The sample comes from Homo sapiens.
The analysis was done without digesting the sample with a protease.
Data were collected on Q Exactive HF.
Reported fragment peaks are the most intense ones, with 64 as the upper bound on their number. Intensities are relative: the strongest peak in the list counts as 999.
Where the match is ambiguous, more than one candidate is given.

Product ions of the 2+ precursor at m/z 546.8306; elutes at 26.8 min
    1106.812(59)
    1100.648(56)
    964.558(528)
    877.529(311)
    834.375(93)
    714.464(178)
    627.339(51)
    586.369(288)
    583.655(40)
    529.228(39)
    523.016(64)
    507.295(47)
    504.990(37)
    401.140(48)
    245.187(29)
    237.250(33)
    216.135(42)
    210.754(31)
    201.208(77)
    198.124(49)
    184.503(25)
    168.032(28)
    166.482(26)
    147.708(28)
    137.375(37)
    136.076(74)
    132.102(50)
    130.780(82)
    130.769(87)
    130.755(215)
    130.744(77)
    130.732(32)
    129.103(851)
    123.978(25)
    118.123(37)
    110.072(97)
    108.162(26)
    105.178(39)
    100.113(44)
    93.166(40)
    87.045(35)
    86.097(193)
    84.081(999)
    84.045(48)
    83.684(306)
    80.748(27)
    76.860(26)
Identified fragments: y1 +I = 132.10, y2 +I = 245.19, y5 +GRQ = 586.37, y6 +K = 714.46, y7 +Y = 877.53, y8 +S = 964.56, b2 +KS = 216.14, b4 +YK = 507.30, b2-H2O = 198.12, imm. Q-NH3 = 84.05, imm. K-NH3 = 84.08, imm. L/I = 86.10, imm. Y = 136.08
Leading candidate: KSYKGRQII
Confidence in the match: 99%
Modifications: none | Error: +1.4 ppm | Bond coverage: 6 of 8 | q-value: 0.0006 | From protein: Structural maintenance of chromosomes protein 1A (SMC1A, Q14683) | Species: Homo sapiens | Observed mass: 1091.647 Da | Order not shown by the fragments: G5-Q7